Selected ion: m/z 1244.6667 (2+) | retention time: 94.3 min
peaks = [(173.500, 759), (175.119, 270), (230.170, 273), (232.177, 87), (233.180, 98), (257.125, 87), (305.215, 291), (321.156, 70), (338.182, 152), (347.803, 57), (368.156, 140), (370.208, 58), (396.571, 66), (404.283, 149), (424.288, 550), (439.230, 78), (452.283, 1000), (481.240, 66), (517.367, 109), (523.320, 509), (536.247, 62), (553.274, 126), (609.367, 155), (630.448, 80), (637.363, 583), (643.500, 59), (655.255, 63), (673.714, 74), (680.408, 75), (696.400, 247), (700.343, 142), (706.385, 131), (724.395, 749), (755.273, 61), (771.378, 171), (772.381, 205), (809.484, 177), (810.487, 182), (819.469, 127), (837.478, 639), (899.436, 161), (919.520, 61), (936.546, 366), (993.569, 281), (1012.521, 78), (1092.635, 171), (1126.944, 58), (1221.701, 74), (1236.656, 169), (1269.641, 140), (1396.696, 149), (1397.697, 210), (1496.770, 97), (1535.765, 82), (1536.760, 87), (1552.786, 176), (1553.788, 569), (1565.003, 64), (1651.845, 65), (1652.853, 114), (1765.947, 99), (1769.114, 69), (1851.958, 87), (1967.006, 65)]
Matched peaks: y1 = 175.119, y2 = 338.182, y3 = 439.230, y4 = 553.274, y5 = 700.343, y6 = 771.378, y7 = 899.436, y8 = 1012.521, y11 = 1396.696, y13 = 1552.786, y14 = 1651.845, y16 = 1851.958, b1 = 452.283, b2 = 523.320, b3 = 637.363, b4 = 724.395, b5 = 837.478, b6 = 936.546, b7 = 993.569, b8 = 1092.635, y2-NH3 = 321.156, y4-NH3 = 536.247, y13-NH3 = 1535.765, b4-H2O = 706.385, b5-H2O = 819.469, b6-NH3 = 919.520, a1 = 424.288, a3 = 609.367, a4 = 696.400, a5 = 809.484, int QQ = 257.125, int QQL = 370.208, intact tag = 305.215, a5 isotope = 810.487, y11 isotope = 1397.697, y13-NH3 isotope = 1536.760, y14 isotope = 1652.853
Top hit: (tmtpro)-FANSLVGVQQQLQAFNTYR
Certainty: 0.99
Other contenders: nothing close
PTMs: a TMTpro tag on the N-terminus | Monoisotopic mass: 2487.3195 Da | Cleavages seen: 16 of 18 | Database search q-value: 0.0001 | Species: Rattus norvegicus | Order not shown by the fragments: none

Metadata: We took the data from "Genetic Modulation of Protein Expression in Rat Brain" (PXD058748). The sample under study is from Rattus norvegicus. The sample: material: whole brain. Digestion enzyme: trypsin. Note that the data were acquired on Orbitrap Fusion with HCD fragmentation.